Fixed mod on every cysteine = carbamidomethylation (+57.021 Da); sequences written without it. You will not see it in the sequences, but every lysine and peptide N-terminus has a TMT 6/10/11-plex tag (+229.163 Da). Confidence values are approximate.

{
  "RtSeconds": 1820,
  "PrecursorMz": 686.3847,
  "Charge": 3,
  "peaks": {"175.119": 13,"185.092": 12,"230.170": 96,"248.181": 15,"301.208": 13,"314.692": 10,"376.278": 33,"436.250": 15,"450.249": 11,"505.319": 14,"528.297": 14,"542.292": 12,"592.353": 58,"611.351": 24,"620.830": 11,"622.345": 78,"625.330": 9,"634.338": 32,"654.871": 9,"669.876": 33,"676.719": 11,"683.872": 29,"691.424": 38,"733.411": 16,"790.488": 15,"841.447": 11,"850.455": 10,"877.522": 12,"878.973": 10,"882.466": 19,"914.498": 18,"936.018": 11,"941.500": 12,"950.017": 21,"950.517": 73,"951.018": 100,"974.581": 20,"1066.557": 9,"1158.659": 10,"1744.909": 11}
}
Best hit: AGGGRPSSPSPSVVSEK - secure, 99%
Modifications: only the fixed ones | Intensity explained: 54% | Backbone bonds with an ion: 11 of 16 | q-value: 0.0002 | Observed mass: 2056.132 Da
Explained peaks: y1 (376.278); y2 (505.319); y3 (592.353); y4 (691.424); y5 (790.488); y6 (877.522); y7 (974.581); y9 (1158.659); y15^2 (850.455); y16^2 (878.973); b1 (301.208); b5^2 (314.692); b8^2 (450.249); b10^2 (542.292); b12^2 (634.338); b13^2 (683.872); b14^2 (733.411); b16^2 (841.447); b5-17 (611.351); b8-17 (882.466); b10-17 (1066.557); b12-18^2 (625.330); internal-PS (185.092); whole tag (230.170)

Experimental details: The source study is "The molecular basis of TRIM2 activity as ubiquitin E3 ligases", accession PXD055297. The study covers Homo sapiens and Mus musculus. Lysis, reduction/alkylation, SP3 trypsin digestion, TMT isobaric labelling, pooling, offline high pH reversed-phase fractionation; nanoLC C18 with DDA on Orbitrap Fusion Lumos, positive mode. Sample conditions: method: TMT isobaric labelling, high pH reversed-phase fractionation, nanoLC-MS/MS DDA; fraction: fraction 10. The proteins were cleaved with trypsin. The fragments were produced by HCD.